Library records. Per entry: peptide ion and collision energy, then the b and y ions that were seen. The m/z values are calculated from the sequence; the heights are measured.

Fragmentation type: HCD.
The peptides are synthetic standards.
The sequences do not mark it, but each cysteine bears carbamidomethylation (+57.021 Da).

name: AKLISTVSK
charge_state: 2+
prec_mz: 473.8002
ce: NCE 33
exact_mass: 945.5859
mz_values: [147.113, 200.139, 234.145, 313.223, 333.213, 426.307, 434.261, 438.282, 521.293, 614.387, 634.377, 713.456, 747.461, 875.556]
intensity_values: [14, 46, 35, 22, 14, 4, 13, 18, 55, 2, 64, 1, 100, 2]
assignment: ["y1", "b2", "y2", "b3", "y3", "b4", "y4", "y8 2+", "y5", "b6", "y6", "b7", "y7", "y8"]

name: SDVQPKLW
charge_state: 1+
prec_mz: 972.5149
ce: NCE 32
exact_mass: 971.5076
mz_values: [203.066, 205.097, 302.135, 318.181, 430.193, 446.276, 527.246, 543.329, 655.341, 768.425, 770.456]
intensity_values: [6, 3, 18, 21, 11, 10, 5, 100, 5, 38, 4]
assignment: ["b2", "y1", "b3", "y2", "b4", "y3", "b5", "y4", "b6", "b7", "y6"]

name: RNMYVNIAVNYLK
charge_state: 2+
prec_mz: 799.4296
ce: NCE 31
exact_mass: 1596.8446
mz_values: [147.113, 260.197, 389.687, 423.260, 446.229, 481.747, 531.282, 537.303, 565.255, 588.303, 636.372, 664.324, 669.835, 707.409, 726.377, 778.366, 891.451, 962.488, 1061.556, 1175.599, 1338.662, 1441.751, 1451.746]
intensity_values: [55, 56, 7, 37, 66, 94, 40, 45, 8, 10, 17, 24, 57, 20, 3, 47, 49, 93, 79, 100, 54, 6, 32]
assignment: ["y1", "y2", "b6 2+", "y3", "b7 2+", "b8 2+", "b9 2+", "y4", "b4", "b10 2+", "y5", "b5", "b11 2+", "y6", "b12 2+", "b6", "b7", "b8", "b9", "b10", "b11", "y12", "b12"]

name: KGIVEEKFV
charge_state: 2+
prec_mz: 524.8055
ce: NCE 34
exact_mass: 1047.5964
mz_values: [118.086, 186.124, 265.155, 299.208, 392.732, 393.250, 398.276, 466.266, 522.292, 527.319, 651.335, 656.361, 750.403, 784.456, 863.487, 920.509, 931.525]
intensity_values: [15, 15, 100, 29, 4, 24, 42, 56, 11, 27, 13, 51, 13, 75, 4, 13, 5]
assignment: ["y1", "b2", "y2", "b3", "b7 2+", "y3", "b4", "b8 2+", "y4", "b5", "y5", "b6", "y6", "b7", "y7", "y8", "b8"]

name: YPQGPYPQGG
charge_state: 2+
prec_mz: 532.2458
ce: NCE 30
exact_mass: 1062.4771
mz_values: [133.061, 261.119, 358.172, 389.182, 446.203, 543.256, 706.320, 803.368, 931.431]
intensity_values: [31, 6, 30, 3, 5, 12, 100, 3, 19]
assignment: ["y2", "y3", "y4", "b3", "b4", "b5", "b6", "y8", "b8"]

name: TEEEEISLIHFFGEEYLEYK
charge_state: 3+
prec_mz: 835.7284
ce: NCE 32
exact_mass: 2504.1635
mz_values: [147.113, 231.098, 310.176, 360.140, 439.219, 489.183, 552.303, 618.225, 715.366, 731.338, 787.880, 844.409, 887.938, 944.480, 1030.473, 1073.523, 1138.044, 1177.541, 1324.610, 1461.668, 1574.753]
intensity_values: [28, 100, 55, 26, 12, 9, 13, 9, 15, 32, 13, 17, 19, 11, 31, 13, 13, 31, 36, 34, 11]
assignment: ["y1", "b2", "y2", "b3", "y3", "b4", "y4", "b5", "y5", "y11 2+", "y12 2+", "y6", "y14 2+", "y15 2+", "y8", "y17 2+", "y18 2+", "y9", "y10", "y11", "y12"]

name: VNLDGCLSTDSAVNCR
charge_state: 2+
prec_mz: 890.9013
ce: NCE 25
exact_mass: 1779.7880
mz_values: [175.119, 214.119, 327.203, 335.150, 442.230, 449.193, 499.251, 548.261, 619.298, 659.282, 670.290, 706.330, 727.804, 772.366, 784.346, 821.357, 841.367, 859.398, 922.405, 1009.437, 1075.472, 1122.521, 1233.542, 1282.551, 1332.610, 1339.573, 1454.600, 1567.684]
intensity_values: [7, 44, 11, 3, 17, 44, 3, 17, 13, 8, 3, 24, 2, 16, 37, 27, 12, 4, 39, 100, 6, 40, 4, 19, 7, 34, 39, 9]
assignment: ["y1", "b2", "b3", "y2", "b4", "y3", "b5", "y4", "y5", "b6", "y12 2+", "y6", "y13 2+", "b7", "y14 2+", "y7", "y15 2+", "b8", "y8", "y9", "b10", "y10", "b12", "y11", "b13", "y12", "y13", "y14"]

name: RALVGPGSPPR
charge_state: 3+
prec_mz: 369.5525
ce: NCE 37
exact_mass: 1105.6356
mz_values: [175.119, 185.116, 228.146, 272.172, 305.669, 341.230, 369.224, 440.298, 456.257, 497.319, 513.278, 610.331, 651.394, 667.352]
intensity_values: [55, 5, 22, 34, 6, 89, 75, 26, 27, 100, 96, 12, 9, 7]
assignment: ["y1", "y3 2+", "b2", "y2", "y6 2+", "b3", "y3", "b4", "y4", "b5", "y5", "y6", "b7", "y7"]

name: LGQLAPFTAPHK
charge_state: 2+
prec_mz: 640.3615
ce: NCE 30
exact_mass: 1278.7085
mz_values: [147.113, 171.113, 284.172, 299.171, 381.224, 399.219, 412.255, 434.737, 452.262, 483.293, 553.309, 700.378, 797.430, 868.468, 981.552, 1166.632]
intensity_values: [5, 5, 3, 48, 30, 5, 7, 2, 6, 11, 5, 3, 100, 38, 18, 3]
assignment: ["y1", "b2", "y2", "b3", "y3", "y7 2+", "b4", "y8 2+", "y4", "b5", "y5", "y6", "y7", "y8", "y9", "y11"]

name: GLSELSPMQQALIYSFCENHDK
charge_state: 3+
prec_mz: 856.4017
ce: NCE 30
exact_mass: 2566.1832
mz_values: [147.113, 171.113, 257.124, 258.145, 387.187, 399.199, 475.195, 500.271, 513.242, 587.304, 600.243, 642.284, 802.315, 876.904, 949.383, 990.951, 1034.467, 1036.415, 1091.009, 1199.479, 1312.563, 1425.647, 1496.684]
intensity_values: [13, 37, 10, 33, 30, 18, 3, 10, 13, 7, 5, 4, 24, 14, 18, 90, 47, 67, 5, 100, 48, 32, 28]
assignment: ["y1", "b2", "y4 2+", "b3", "b4", "y3", "y7 2+", "b5", "y4", "b6", "y9 2+", "y5", "y6", "y14 2+", "y7", "y16 2+", "y17 2+", "y8", "y18 2+", "y9", "y10", "y11", "y12"]

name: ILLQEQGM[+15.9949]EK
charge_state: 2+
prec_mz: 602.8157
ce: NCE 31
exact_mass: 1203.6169
mz_values: [147.113, 227.175, 276.155, 340.259, 423.191, 433.190, 468.318, 480.212, 489.732, 546.274, 608.271, 737.313, 865.372, 978.456, 1091.540]
intensity_values: [10, 100, 4, 8, 4, 11, 2, 18, 21, 7, 23, 58, 48, 88, 14]
assignment: ["y1", "b2", "y2", "b3", "y3", "y7 2+", "b4", "y4", "y8 2+", "y9 2+", "y5", "y6", "y7", "y8", "y9"]

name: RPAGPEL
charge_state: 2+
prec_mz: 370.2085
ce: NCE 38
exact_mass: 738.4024
mz_values: [132.102, 240.140, 254.161, 325.198, 382.220, 479.272, 608.315]
intensity_values: [23, 2, 6, 5, 100, 4, 19]
assignment: ["y1", "b5 2+", "b2", "b3", "b4", "b5", "b6"]